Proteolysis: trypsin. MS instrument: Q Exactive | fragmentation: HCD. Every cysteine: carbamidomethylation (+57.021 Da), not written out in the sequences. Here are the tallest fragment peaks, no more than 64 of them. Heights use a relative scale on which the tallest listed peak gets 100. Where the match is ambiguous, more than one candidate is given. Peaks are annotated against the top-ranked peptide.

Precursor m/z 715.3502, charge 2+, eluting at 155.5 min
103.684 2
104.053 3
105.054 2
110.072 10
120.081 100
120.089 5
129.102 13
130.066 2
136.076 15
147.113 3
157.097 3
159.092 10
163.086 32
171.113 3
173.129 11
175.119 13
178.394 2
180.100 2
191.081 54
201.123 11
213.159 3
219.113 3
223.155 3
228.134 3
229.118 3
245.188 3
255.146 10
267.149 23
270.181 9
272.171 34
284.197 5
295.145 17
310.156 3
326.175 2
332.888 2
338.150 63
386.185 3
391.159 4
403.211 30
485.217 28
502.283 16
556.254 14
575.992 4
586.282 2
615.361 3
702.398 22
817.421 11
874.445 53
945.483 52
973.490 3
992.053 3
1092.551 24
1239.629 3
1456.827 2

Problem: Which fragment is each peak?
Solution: y1 +R (175.119) | y2 +P (272.171) | y3 +M (403.211) | y4 +V (502.283) | y5 +I (615.361) | y6 +S (702.398) | y7 +D (817.421) | y8 +G (874.445) | y9 +A (945.483) | y10 +F (1092.551) | y11 +F (1239.629) | b1 +(carb)-F (191.081) | b2 +F (338.150) | b3 +F (485.217) | b4 +A (556.254) | y2-NH3 (255.146) | y3-NH3 (386.185) | a1 (163.086) | a2 (310.156) | int. SI-CO (173.129) | int. SI (201.123) | int. IV (213.159) | int. FA (219.113) | int. FF-CO (267.149) | int. FF (295.145) | int. FAGD (391.159) | Imm-M (104.053) | Imm-F (120.081)

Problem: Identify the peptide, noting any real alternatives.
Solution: (carb)-FFFAGDSIVMPR
Confidence: 90%

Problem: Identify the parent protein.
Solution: Uncharacterized protein (NEMVEDRAFT_v1g215658, A7SQ26), residues 105 to 116.

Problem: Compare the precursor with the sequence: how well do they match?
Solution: We calculate m/z 715.3503, so the error is -0.1 ppm.

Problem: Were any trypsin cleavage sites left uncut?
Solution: No.